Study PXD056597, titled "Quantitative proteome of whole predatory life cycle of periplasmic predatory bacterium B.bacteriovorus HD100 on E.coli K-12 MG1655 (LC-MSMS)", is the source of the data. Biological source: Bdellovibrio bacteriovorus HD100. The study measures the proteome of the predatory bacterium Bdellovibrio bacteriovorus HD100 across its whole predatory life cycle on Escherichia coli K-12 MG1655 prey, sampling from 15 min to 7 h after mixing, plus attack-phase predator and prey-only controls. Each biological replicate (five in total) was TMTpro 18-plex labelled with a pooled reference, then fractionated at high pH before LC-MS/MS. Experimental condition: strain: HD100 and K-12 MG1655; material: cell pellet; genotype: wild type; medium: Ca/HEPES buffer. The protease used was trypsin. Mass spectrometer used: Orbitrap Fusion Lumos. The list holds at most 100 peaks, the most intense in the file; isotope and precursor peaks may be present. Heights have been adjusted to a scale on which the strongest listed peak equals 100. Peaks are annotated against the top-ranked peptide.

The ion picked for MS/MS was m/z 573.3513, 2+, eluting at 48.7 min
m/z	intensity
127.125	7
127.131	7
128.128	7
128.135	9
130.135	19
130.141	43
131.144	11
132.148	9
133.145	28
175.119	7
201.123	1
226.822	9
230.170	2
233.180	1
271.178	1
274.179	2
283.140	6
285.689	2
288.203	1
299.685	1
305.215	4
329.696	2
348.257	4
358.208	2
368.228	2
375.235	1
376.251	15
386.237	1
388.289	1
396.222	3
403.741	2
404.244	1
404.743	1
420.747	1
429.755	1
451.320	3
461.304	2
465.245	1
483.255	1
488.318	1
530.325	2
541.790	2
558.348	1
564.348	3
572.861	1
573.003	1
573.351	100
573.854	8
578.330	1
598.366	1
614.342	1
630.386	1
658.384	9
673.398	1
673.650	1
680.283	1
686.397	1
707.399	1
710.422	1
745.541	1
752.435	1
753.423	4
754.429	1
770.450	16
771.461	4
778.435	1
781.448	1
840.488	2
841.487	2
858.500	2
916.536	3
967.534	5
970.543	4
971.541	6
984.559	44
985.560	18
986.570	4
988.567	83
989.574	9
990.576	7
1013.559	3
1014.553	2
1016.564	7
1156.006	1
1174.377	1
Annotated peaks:
y1: 175.119
y2: 288.203
y3: 375.235
y4: 488.318
y6: 673.398
y7: 770.450
b1: 376.251
b3: 530.325
b4: 658.384
b6: 858.500
y2-NH3: 271.178
y3-NH3: 358.208
y5-H2O: 598.366
y5-H2O^2: 299.685
y7-H2O: 752.435
y7-NH3: 753.423
b6-H2O: 840.488
a1: 348.257
a4: 630.386
p-H2O^2: 564.348
p^2: 573.351
int PGQ: 283.140
int PGQI: 396.222
int PGQIS: 483.255
tag ion: 305.215
reporter: 127.125
reporter: 127.131
reporter: 128.128
reporter: 128.135
reporter: 130.135
reporter: 130.141
reporter: 131.144
reporter: 132.148
reporter: 133.145
p^2 iso1: 573.854
y7-NH3 iso1: 754.429
b6-H2O iso1: 841.487
Likeliest peptide: [TMTpro]-APGQISIR [near certain, 99%]
Mods: a TMTpro tag on the N-terminus
Molecular formula: C44[13C]7H89N13[15N]2O14
Precursor error: -0.7 ppm
Matched intensity: 58%
Protein: Uncharacterized protein (Bd0631, Q6MQ53)
Residues: 79-86
Organism: Bdellovibrio bacteriovorus
Residues whose order the peaks leave open: none